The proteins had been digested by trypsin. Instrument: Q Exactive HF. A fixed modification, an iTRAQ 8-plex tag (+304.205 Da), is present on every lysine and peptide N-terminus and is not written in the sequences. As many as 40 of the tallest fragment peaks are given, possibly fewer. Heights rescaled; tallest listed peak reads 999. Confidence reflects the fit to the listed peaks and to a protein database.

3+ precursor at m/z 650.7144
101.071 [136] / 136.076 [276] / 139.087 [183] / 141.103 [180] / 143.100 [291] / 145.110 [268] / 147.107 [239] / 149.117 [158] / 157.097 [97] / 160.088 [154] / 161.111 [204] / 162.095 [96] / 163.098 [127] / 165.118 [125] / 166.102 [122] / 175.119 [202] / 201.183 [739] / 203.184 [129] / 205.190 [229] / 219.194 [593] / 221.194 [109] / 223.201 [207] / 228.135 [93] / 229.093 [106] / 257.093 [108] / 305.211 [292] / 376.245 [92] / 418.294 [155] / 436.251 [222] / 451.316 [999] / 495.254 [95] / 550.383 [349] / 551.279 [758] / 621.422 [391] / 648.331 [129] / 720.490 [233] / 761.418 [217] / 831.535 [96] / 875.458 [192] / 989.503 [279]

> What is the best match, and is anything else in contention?
MDPLNNLQVAVK
Probability: 0.99
Not ruled out: none in contention

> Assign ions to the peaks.
y1 at 451.316; b2 at 551.279; y3 at 621.422; y2 at 550.383; cleaved tag at 305.211; b6 at 989.503; y4 at 720.490; b1 at 436.251; b4 at 761.418; b5 at 875.458; imm Q at 101.071; b3 at 648.331

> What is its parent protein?
AP complex subunit beta (A0A3Q1GQT5), residues 813 to 824; the same sequence is also encoded elsewhere (other genes: 1).

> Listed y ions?
y1, y2, y3 and y4.

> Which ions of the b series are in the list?
b1, b2, b3, b4, b5 and b6.